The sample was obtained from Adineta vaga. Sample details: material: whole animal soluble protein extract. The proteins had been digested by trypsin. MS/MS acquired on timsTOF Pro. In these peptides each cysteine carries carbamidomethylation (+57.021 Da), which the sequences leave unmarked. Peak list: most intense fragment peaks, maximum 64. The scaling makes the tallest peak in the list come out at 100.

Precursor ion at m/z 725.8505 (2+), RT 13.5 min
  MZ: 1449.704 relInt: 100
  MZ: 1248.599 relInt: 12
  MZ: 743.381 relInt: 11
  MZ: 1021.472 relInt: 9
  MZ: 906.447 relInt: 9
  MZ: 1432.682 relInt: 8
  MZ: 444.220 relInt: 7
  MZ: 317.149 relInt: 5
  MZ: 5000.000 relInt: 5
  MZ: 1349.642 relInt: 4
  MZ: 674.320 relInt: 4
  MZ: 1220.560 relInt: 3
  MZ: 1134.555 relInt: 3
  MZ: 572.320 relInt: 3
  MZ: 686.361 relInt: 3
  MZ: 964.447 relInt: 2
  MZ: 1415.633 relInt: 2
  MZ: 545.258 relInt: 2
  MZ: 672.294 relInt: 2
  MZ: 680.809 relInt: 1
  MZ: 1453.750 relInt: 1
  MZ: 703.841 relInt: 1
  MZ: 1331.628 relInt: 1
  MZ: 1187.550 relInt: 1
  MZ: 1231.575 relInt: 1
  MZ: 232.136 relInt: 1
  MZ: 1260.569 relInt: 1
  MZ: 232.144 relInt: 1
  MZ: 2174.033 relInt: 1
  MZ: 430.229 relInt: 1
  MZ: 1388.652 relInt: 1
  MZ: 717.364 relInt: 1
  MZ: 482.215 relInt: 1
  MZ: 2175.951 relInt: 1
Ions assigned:
mz,ion
232.144,y2+
444.220,y4+
572.320,y5+
686.361,y6+
743.381,y7+
906.447,y8+
1021.472,y9+
1134.555,y10+
1248.599,y11+
1349.642,y12+
317.149,b3+
430.229,b4+
545.258,b5+
1231.575,y11-NH3+
1331.628,y12-H2O+
Best hit: TTNLDYGNKPDGR, probability 0.99
Chemical formula: C60H95N19O23; Precursor mass error: +1.1 ppm; Bond coverage: 10 of 12; Order taken from the database: P10-D11, G12-R13